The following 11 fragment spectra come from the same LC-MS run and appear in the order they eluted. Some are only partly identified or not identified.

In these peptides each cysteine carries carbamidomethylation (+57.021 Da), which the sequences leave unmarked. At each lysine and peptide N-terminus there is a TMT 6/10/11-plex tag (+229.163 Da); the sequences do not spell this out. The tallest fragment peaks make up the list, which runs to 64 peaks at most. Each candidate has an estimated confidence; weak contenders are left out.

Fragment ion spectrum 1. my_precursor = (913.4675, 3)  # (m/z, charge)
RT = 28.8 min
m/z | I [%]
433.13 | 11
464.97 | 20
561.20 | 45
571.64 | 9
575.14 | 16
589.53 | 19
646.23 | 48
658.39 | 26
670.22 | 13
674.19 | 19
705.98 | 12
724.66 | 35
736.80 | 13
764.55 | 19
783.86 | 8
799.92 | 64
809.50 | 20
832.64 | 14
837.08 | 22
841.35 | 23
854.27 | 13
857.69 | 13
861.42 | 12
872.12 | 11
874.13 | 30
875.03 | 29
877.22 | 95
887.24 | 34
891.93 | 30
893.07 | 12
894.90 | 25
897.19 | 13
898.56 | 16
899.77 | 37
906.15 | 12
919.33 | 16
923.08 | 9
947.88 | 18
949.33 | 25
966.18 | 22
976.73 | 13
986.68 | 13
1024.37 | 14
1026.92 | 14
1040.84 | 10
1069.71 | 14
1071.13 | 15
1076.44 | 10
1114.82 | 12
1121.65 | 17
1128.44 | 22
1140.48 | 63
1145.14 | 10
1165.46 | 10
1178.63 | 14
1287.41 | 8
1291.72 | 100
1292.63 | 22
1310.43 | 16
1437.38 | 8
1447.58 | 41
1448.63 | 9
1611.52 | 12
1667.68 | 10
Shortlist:
1. GENGSP(+15.99)GAPGAP(+15.99)GHP(+15.99)GPP(+15.99)GPVGPAGK (prob. 40%)
2. GENGSPGAP(+15.99)GAP(+15.99)GHP(+15.99)GPP(+15.99)GPVGPAGK (prob. 30%)
These differ only in where the modification sits.
Observed mass: 2737.381 Da
Explained peaks, assuming the first:
  433.13 y2+
  561.20 y10++
  646.23 y12++ or a5+
  658.39 y5+
  674.19 b5+
  724.66 b14++
  799.92 y15++
  809.50 b16++
  947.88 y19++
  976.73 y20++
  1040.84 b21++
  1069.71 b22++
  1076.44 y22++
  1121.65 y10+
  1140.48 b11+
  1178.63 y11+
  1291.72 y12+
  1292.63 y12+ M+1
  1310.43 b13+
  1447.58 b14+
  1448.63 b14+ M+1

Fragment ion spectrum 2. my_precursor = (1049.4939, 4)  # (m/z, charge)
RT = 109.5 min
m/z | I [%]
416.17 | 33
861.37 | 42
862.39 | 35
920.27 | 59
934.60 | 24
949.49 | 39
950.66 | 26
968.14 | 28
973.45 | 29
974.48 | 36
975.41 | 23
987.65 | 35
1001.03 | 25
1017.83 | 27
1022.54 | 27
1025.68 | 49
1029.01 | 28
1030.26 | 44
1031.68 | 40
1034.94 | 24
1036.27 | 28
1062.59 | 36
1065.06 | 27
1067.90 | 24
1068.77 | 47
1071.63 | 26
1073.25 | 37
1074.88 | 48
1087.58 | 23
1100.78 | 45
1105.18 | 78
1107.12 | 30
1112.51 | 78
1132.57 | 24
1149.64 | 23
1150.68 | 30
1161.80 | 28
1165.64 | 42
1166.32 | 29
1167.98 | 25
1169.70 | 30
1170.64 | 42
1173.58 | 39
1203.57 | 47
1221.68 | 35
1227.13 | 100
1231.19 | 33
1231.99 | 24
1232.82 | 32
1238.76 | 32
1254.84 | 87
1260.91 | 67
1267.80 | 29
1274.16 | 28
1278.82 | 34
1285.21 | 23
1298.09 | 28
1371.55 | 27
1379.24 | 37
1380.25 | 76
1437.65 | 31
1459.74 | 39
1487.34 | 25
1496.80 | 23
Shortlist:
1. LYGITTALSQCPQGHNYCSVNNGGCTHLCLATPGSR isolated at M+1 (prob. 20%)
2. LYGITTALSQCPQGHN(+0.98)YCSVNNGGCTHLCLATPGSR (prob. 15%)
3. LYGITTALSQ(+0.98)CPQGHNYCSVNNGGCTHLCLATPGSR (prob. 15%)
4. LYGITTALSQCPQ(+0.98)GHNYCSVNNGGCTHLCLATPGSR (prob. 10%)
Observed mass: 4193.946 Da (M+1 peak)
Explained peaks, assuming the first:
  416.17 y4+
  861.37 y8+
  949.49 b7+
  950.66 b7+ M+1
  974.48 y9+
  975.41 y9+ M+1
  1062.59 b8+
  1067.90 b17++
  1112.51 y20++
  1149.64 b9+
  1169.70 y21++
  1173.58 y32+++
  1298.09 b21++
  1379.24 y25++
  1437.65 b11+

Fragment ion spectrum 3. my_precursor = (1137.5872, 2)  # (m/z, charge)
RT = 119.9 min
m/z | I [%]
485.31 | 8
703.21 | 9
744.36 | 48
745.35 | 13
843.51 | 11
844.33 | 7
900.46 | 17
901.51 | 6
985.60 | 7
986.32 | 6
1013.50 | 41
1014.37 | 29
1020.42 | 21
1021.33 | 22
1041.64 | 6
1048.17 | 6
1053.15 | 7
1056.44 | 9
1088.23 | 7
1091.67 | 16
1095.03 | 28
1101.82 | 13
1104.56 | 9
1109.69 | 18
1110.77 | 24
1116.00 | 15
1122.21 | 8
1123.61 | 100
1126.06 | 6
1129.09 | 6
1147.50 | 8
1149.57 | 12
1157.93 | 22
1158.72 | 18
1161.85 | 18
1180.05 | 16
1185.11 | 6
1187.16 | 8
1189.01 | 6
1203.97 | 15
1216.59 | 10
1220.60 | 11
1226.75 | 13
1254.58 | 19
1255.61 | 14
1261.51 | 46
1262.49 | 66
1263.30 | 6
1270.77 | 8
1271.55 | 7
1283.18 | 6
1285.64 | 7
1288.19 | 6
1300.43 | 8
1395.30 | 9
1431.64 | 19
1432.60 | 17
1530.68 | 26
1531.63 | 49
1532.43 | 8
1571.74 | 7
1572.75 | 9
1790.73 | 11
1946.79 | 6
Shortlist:
1. VGVSGDVGLP(+15.99)GAP(+15.99)GFP(+15.99)GVAGMR (prob. 30%)
Observed mass: 2273.160 Da
Explained peaks:
  485.31 b3+
  703.21 y7+
  744.36 b6+
  745.35 b6+ M+1
  843.51 b7+
  844.33 b7+ M+1
  900.46 b8+
  901.51 b8+ M+1
  985.60 a9+
  1013.50 b9+
  1014.37 b9+ M+1
  1020.42 y10+
  1254.58 b12+
  1255.61 b12+ M+1
  1261.51 y13+
  1431.64 y15+
  1432.60 y15+ M+1
  1530.68 y16+
  1571.74 b15+

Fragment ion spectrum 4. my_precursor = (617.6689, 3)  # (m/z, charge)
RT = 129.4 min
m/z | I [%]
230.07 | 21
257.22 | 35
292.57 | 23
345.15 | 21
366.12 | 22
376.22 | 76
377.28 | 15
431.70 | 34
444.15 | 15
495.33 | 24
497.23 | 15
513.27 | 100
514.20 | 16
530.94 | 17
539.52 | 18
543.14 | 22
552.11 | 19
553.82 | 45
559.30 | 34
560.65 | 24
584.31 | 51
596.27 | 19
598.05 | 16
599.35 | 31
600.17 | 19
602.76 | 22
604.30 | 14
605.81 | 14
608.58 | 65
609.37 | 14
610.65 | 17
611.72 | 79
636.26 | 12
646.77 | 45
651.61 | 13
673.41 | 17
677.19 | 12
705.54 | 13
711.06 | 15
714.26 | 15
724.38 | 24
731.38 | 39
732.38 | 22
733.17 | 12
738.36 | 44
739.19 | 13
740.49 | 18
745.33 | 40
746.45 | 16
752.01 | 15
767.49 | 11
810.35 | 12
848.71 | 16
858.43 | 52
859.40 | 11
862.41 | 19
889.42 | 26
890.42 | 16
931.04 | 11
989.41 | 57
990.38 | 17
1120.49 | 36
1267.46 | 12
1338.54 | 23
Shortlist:
1. TLN(+0.98)ADLMMFAHK (prob. 98%)
Formula: C77[13C]8H137N17[15N]2O22S2
Mass error: +0.7 ppm
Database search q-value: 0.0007
From protein: Laminin subunit alpha-2 (LAMA2, P24043)
Location: 250-261
Observed mass: 1849.985 Da
Explained peaks:
  257.22 y2++
  376.22 y1+
  377.28 y1+ M+1
  431.70 y9+++ or y5++
  444.15 b2+
  495.33 b7++ or y2-H2O+
  497.23 y6++
  513.27 y2+
  514.20 y2+ M+1
  553.82 y7++
  559.30 b3+
  560.65 b8++
  584.31 y3+
  646.77 y9++
  731.38 y4+
  732.38 y4+ M+1
  738.36 b11++
  745.33 b5+
  746.45 b5+ M+1
  752.01 y11-H2O++
  858.43 b6+
  859.40 b6+ M+1
  862.41 y5+
  989.41 b7+
  990.38 b7+ M+1
  1120.49 b8+
  1267.46 b9+
  1338.54 b10+

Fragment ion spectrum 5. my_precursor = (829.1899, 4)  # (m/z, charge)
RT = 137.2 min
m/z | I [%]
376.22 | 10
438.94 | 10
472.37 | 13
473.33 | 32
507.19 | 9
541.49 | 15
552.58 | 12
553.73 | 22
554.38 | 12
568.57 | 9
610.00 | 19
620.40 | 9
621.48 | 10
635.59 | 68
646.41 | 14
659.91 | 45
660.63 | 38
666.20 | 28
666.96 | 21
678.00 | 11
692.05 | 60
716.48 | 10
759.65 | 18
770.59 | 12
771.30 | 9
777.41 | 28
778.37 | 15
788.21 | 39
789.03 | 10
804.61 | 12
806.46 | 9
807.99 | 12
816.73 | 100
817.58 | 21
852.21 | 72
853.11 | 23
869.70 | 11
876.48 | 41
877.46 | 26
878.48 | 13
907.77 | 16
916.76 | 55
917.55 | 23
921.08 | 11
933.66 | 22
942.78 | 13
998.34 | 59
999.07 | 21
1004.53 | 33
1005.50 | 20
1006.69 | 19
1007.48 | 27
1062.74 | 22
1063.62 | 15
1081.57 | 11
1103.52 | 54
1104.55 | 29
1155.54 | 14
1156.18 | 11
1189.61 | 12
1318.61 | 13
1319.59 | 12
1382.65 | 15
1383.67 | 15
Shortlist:
1. LATMMVQGQEYEAGGSVIHPLNLHMK isolated at M+1 (prob. 90%)
Formula: C140[13C]8H240N36[15N]2O41S3
From protein: Prenylcysteine oxidase 1 (PCYOX1, Q9UHG3)
Location: 75-100
Observed mass: 3312.730 Da (M+1 peak)
Explained peaks:
  376.22 y1+
  507.19 y2+
  541.49 y7++
  568.57 y14+++
  610.00 y8++
  646.41 b4+
  659.91 b10++ or y16-H2O+++
  770.59 y19+++
  777.41 b5+
  778.37 b5+ M+1
  788.21 y12++
  816.73 y13++
  852.21 y14++
  876.48 b6+
  877.46 b6+ M+1
  916.76 y15++
  998.34 y16++
  1004.53 b7+
  1005.50 b7+ M+1
  1062.74 y17++
  1081.57 y7+
  1156.18 b20-H2O++
  1189.61 b9+
  1318.61 b10+
  1319.59 b10+ M+1

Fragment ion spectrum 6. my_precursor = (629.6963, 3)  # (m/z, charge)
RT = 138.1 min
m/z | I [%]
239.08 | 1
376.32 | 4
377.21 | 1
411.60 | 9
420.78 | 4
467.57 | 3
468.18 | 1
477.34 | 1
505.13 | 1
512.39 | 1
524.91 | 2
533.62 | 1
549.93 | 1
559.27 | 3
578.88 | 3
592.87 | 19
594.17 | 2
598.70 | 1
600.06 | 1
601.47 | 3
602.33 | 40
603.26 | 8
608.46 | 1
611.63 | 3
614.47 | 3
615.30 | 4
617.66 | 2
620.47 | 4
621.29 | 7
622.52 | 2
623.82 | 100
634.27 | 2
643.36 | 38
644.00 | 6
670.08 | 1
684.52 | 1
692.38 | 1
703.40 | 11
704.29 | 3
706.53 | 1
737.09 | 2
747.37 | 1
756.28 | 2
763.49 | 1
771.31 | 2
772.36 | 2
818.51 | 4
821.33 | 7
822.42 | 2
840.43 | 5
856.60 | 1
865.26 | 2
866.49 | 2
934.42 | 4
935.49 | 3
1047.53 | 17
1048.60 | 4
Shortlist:
1. AFPFELLHTPEK (prob. 99%)
Formula: C85[13C]8H141N17[15N]2O22
Mass error: -2.0 ppm
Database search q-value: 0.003
From protein: Epoxide hydrolase 1 (EPHX1, P07099)
Location: 400-411
Observed mass: 1886.067 Da
Explained peaks:
  376.32 y1+
  377.21 y1+ M+1
  411.60 b5++ or y5-H2O++
  420.78 y5++
  592.87 b8++
  602.33 y3+
  603.26 y3+ M+1
  623.82 parent-H2O+++
  643.36 b9++
  703.40 y4+
  704.29 y4+ M+1
  756.28 b11++
  821.33 b5+
  840.43 y5+
  934.42 b6+
  1047.53 b7+

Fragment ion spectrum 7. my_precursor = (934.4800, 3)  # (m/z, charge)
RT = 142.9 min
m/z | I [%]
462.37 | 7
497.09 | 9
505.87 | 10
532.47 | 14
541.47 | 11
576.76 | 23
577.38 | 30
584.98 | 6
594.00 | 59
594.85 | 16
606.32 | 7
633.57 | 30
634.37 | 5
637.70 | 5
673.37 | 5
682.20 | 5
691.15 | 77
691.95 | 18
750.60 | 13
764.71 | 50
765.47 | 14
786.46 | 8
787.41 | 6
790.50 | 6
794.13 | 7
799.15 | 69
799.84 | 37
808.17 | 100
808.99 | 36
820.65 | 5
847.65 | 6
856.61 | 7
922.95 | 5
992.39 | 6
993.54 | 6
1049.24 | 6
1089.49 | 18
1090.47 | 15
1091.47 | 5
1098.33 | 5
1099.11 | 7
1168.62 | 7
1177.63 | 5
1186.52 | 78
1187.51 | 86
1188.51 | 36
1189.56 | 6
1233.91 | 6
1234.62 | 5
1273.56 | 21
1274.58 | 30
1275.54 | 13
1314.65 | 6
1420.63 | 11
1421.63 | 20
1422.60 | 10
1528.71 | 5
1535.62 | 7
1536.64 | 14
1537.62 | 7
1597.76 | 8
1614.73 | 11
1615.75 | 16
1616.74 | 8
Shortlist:
1. APFQLHSAALDFSPPGTEVSALCR isolated at M+1 (prob. 65%)
Observed mass: 2800.418 Da (M+1 peak)
Explained peaks:
  462.37 b6++
  505.87 b7++
  541.47 b8++
  576.76 b9++
  594.00 y11++
  606.32 y5+
  633.57 b10++
  673.37 b4+
  691.15 b11++
  764.71 b12++
  786.46 b5+
  799.15 b13-H2O++
  808.17 b13++
  856.61 b14++
  992.39 y9+
  993.54 b7-NH3+
  1089.49 y10+
  1090.47 y10+ M+1
  1098.33 b19++
  1186.52 y11+
  1233.91 b22++
  1273.56 y12+
  1420.63 y13+
  1535.62 y14+
  1597.76 b13-NH3+
  1614.73 b13+

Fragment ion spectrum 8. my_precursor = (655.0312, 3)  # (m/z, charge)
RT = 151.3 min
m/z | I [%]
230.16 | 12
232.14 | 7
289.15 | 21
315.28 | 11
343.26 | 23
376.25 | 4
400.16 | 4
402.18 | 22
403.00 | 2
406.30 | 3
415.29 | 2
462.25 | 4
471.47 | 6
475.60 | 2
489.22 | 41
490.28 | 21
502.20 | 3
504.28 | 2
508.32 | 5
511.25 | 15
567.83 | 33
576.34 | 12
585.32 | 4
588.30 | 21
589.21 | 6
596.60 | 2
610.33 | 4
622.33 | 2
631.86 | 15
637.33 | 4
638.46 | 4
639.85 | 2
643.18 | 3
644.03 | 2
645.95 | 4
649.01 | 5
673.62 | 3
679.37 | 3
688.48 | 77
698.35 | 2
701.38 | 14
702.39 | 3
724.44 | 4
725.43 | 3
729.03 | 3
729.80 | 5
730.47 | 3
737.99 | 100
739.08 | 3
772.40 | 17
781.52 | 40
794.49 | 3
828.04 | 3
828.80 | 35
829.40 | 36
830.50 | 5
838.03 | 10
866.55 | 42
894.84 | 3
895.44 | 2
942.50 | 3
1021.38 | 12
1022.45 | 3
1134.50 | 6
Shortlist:
1. AVSSGFDGAIQLVSLGGR (prob. 99%)
Formula: C83[13C]4H144N23[15N]O27
Mass error: -1.0 ppm
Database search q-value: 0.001
From protein: Agrin (AGRN, O00468)
Location: 1783-1800
Observed mass: 1962.072 Da
Explained peaks:
  232.14 y2+
  289.15 y3+
  400.16 b2+
  402.18 y4+
  403.00 y4+ M+1
  415.29 y8++
  489.22 y5+
  502.20 b9-H2O++
  511.25 b9++
  567.83 b10++
  588.30 y6+
  589.21 y6+ M+1
  631.86 b11++
  688.48 b12++
  701.38 y7+
  702.39 y7+ M+1
  737.99 b13++
  772.40 b14-H2O++
  781.52 b14++
  828.80 b15-H2O++
  829.40 y8+
  830.50 y8+ M+1
  838.03 b15++
  866.55 b16++
  942.50 y9+
  1021.38 b9+
  1022.45 b9+ M+1
  1134.50 b10+

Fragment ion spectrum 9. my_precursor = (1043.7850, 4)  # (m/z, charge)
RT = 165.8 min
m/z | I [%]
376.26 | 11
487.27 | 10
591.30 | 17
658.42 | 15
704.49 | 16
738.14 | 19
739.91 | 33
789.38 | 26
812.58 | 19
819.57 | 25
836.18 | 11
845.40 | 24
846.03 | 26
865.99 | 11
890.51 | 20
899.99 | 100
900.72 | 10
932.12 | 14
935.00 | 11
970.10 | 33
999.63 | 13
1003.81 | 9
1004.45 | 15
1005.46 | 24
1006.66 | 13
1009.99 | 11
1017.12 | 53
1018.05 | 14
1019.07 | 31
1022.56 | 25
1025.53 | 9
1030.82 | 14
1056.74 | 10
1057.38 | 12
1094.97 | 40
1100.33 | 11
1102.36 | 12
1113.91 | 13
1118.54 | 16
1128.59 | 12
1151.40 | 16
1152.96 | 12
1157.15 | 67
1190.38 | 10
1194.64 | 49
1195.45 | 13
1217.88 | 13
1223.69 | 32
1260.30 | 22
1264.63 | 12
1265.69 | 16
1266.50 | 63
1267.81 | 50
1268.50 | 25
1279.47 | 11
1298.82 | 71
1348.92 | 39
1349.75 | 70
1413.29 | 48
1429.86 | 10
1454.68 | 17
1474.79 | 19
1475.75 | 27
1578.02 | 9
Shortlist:
1. VFPHPQDCAQHLMNGDTLSGVYPIFLN(+0.98)GELSQK (prob. 45%)
2. VFPHPQDCAQHLMNGDTLSGVYPIFLNGELSQK isolated at M+1 (prob. 25%)
3. VFPHPQDCAQHLMN(+0.98)GDTLSGVYPIFLNGELSQK (prob. 15%)
Either deamidation, or the instrument picked a heavier isotope.
From protein: Tenascin-R (TNR, Q92752)
Location: 1131-1163
Observed mass: 4171.111 Da
Explained peaks, assuming the first:
  376.26 y1+
  487.27 y2-NH3+
  591.30 y3+
  704.49 y4+
  789.38 b5-H2O+
  812.58 b20+++
  890.51 y6+
  899.99 b22+++
  970.10 b24+++
  1005.46 y7+
  1006.66 y7+ M+1
  1019.07 b25+++
  1056.74 b26+++
  1094.97 b27+++
  1118.54 y8+
  1157.15 b29+++
  1194.64 b30+++
  1223.69 b31+++
  1264.63 b9-NH3+
  1265.69 y9+
  1266.50 b32+++
  1267.81 b21++
  1348.92 b22++
  1454.68 b24++
  1475.75 y11+

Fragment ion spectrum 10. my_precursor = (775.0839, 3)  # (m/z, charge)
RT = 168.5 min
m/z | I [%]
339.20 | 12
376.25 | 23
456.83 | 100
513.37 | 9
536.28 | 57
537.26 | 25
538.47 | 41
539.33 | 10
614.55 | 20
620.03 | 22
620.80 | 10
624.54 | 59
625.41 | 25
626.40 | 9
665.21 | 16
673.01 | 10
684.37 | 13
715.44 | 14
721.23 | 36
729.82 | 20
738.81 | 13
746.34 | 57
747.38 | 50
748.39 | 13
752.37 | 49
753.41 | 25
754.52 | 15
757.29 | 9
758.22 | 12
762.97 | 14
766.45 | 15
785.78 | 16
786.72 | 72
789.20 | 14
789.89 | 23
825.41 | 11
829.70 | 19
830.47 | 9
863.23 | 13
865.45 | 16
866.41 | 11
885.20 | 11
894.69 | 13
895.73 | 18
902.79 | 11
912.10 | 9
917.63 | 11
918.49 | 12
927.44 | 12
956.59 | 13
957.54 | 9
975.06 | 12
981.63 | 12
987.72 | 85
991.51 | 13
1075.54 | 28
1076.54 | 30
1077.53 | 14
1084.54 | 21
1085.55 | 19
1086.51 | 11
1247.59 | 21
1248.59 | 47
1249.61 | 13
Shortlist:
1. CGWIPIQYPIISECK isolated at M+1 (prob. 70%)
2. CGWIPIQ(+0.98)YPIISECK (prob. 20%)
Either deamidation, or the instrument picked a heavier isotope.
From protein: Noggin (NOG, Q13253)
Location: 215-229
Observed mass: 2322.230 Da (M+1 peak)
Explained peaks, assuming the first:
  376.25 y1+
  536.28 y2+
  537.26 y2+ M+1
  538.47 y7++
  620.03 y8++
  624.54 b8++
  665.21 y3+
  673.01 b9++
  729.82 b10++
  746.34 b4+
  752.37 y4+
  753.41 y4+ M+1
  789.20 y11++
  825.41 b5-H2O+
  829.70 b12++
  865.45 y5+
  866.41 y5+ M+1
  956.59 b6+
  957.54 b6+ M+1
  1075.54 y7+
  1084.54 b7+
  1247.59 b8+

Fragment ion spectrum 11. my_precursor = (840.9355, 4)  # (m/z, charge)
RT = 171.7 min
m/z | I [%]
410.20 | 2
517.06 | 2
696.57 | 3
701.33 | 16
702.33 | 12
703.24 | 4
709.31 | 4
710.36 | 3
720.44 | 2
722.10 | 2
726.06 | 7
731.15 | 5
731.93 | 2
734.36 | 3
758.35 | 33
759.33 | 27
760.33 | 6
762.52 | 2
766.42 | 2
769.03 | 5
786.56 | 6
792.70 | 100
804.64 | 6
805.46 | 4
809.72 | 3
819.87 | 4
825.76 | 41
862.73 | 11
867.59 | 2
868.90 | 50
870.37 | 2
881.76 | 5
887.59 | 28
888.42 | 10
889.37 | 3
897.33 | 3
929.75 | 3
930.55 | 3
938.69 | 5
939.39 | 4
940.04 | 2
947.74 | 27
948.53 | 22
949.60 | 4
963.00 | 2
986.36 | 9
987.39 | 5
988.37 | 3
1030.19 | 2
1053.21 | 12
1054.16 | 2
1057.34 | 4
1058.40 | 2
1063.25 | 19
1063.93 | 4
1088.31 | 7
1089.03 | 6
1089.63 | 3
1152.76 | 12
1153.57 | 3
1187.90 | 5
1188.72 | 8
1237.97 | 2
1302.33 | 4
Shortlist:
1. DVVFN(+0.98)YLHATAFQGTPLAQAVEGPSENVR (prob. 70%)
2. DVVFNYLHATAFQ(+0.98)GTPLAQAVEGPSENVR (prob. 15%)
These differ only in where the modification sits.
From protein: Cytochrome b-c1 complex subunit 1, mitochondrial (UQCRC1, P31930)
Location: 181-209
Observed mass: 3359.713 Da
Explained peaks, assuming the first:
  701.33 y6+
  758.35 y7+
  868.90 b13++
  870.37 y8-NH3+
  887.59 y8+
  888.42 y8+ M+1
  947.74 b15++
  986.36 y9+ or y19++
  1053.21 b17++
  1063.25 y21-H2O++
  1152.76 b19++
  1302.33 b22++

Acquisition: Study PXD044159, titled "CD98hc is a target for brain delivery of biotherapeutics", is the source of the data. Species: Homo sapiens. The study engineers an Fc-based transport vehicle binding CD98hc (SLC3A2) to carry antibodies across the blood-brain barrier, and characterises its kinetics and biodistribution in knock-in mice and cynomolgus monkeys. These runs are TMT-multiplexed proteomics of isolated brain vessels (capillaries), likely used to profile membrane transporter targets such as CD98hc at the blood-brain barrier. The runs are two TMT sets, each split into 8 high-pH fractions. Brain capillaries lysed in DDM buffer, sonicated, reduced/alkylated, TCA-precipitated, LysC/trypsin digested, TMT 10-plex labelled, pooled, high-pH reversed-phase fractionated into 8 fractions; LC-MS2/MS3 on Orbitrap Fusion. Proteolysis was carried out with trypsin. Acquisition: CID on Orbitrap Fusion. Fragment tolerance: 0.5 m/z.